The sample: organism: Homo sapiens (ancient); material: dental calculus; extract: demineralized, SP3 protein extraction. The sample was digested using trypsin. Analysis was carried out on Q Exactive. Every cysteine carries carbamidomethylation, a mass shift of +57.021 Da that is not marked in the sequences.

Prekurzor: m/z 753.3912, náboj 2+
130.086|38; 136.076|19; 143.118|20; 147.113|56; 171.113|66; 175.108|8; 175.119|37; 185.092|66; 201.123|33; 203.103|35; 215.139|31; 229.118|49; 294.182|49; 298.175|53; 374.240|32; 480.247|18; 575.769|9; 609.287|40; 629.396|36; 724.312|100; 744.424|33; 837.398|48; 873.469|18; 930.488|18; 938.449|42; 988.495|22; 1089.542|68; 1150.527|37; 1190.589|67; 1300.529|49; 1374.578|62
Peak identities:
m/z 147.113: y1
m/z 374.240: y3
m/z 629.396: y6
m/z 744.424: y7
m/z 873.469: y8
m/z 988.495: y9
m/z 1089.542: y10
m/z 1190.589: y11
m/z 203.103: b2
m/z 130.086: y1-NH3
m/z 185.092: b2-H2O
m/z 298.175: b3-H2O
m/z 175.108: a2
m/z 215.139: int TL
Candidate: TTLTTDEN(+0.98)GVVNIK
Confidence in the match: 99%
Next best: n/a
PTMs: deamidation on N8
Calculated monoisotopic mass: 1504.7621 Da
Intensity explained: 45%
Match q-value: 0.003
Stretches of unproven order: G9-V11, N12-I13